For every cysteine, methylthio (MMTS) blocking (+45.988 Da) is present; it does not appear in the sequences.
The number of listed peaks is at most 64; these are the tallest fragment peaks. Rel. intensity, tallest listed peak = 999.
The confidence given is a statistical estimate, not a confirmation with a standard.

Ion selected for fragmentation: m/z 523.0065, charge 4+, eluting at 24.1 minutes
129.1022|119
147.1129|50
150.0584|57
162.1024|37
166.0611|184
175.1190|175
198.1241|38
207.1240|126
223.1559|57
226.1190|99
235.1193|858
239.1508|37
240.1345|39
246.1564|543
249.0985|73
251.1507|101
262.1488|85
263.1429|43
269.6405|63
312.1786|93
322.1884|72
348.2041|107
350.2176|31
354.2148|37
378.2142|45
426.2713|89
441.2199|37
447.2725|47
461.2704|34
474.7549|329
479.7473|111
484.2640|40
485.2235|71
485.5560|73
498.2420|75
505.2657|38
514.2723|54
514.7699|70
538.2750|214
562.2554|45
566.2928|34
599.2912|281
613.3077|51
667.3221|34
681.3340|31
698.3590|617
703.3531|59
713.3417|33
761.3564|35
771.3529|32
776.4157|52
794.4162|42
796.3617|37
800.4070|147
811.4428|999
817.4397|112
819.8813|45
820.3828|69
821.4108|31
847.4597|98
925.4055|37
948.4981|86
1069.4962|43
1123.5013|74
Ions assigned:
  175.1190 y1+
  198.1241 a2+
  226.1190 b2+
  269.6405 y4++
  312.1786 y2+
  354.2148 b3+
  441.2199 y3+
  474.7549 b9-H2O++
  538.2750 y4+
  562.2554 y9++
  613.3077 int PPPSPH
  667.3221 y5+
  771.3529 y13++
  796.3617 y6+
  811.4428 b8-H2O+
  819.8813 y14++
  820.3828 y14++ 13C
  925.4055 y7+
  948.4981 b9-H2O+
  1123.5013 y9+
First choice: PQKPPPSPHPTEEEPEHR
Confidence in the match: 0.99
Formula: C91H137N27O30
Calculated mass: 2088.0025 Da
Mass error: -2.7 ppm
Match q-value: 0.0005
Protein match: Protein OS-9 (Os9, Q8K2C7)
Measured neutral mass: 2087.997 Da
Termini: one end was not made by the enzyme
Residues the ladder does not order: P1-Q2, P6-H9, P10-T11

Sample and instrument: Sample: Mus musculus. Sample details: material: lacrimal gland; strain: BALB/c; health: healthy control; time: 38 weeks of age; extract: urea lysate, S-Trap tryptic digest. The protease used was trypsin. The spectra come from Orbitrap Fusion ETD, and fragmentation was by HCD.